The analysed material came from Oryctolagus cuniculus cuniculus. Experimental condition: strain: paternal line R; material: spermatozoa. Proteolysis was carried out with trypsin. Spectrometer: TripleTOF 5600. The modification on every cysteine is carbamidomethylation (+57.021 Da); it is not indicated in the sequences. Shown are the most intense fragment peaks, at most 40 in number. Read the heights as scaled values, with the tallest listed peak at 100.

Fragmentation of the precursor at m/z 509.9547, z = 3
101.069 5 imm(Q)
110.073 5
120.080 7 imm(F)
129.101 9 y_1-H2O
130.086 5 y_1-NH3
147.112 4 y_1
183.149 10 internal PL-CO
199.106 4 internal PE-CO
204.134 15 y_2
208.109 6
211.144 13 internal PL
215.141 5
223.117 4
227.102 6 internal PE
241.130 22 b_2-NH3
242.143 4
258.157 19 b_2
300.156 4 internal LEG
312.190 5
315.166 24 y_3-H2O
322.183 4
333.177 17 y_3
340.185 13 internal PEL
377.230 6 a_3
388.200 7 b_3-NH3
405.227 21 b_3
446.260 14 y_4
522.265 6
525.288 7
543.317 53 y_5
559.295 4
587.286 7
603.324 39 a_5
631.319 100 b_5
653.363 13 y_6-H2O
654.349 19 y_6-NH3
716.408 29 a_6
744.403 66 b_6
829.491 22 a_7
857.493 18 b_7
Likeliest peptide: TRFPELLQPLEGK
P(correct): 0.99
Molecular formula: C70H114N18O20
Error: -2.2 ppm
Bonds covered: 10 of 12
Protein's organism: Oryctolagus cuniculus
Order not shown by the fragments: T1-R2, P4-E5